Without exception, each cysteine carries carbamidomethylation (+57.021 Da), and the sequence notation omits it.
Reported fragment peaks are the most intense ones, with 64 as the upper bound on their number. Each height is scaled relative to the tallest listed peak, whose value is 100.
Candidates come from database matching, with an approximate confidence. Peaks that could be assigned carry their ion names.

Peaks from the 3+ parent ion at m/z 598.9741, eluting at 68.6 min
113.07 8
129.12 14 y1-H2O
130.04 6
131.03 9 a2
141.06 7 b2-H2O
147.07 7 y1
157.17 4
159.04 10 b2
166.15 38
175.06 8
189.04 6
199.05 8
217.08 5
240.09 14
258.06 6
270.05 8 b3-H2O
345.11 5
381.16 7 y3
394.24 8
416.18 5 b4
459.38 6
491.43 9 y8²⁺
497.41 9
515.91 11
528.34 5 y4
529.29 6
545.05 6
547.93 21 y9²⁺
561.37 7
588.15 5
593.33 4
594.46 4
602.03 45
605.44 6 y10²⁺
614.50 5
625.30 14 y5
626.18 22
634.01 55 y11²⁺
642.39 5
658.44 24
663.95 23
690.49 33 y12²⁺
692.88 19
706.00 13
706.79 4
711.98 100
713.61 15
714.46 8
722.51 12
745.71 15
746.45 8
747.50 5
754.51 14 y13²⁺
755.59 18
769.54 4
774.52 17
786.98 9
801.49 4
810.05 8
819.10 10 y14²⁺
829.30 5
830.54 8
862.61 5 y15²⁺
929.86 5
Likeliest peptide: ASEQLGDISRLPFSM[+15.9949]K [0.99]
Mods: oxidation on M15; Calculated mass: 1793.8982 Da; Error: +1.3 ppm; Share of listed intensity explained: 29%; Bond coverage: 12 of 15; Observed mass: 1793.900 Da; Order taken from the database: S9-L11, S14-M15

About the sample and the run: The study covers Rhizobium sp. Leaf68 and Sphingomonas sp. Leaf257. Proteolysis was carried out with trypsin. Setup: Orbitrap Fusion, HCD. Low-resolution MS/MS; allow 0.5 m/z on fragment masses.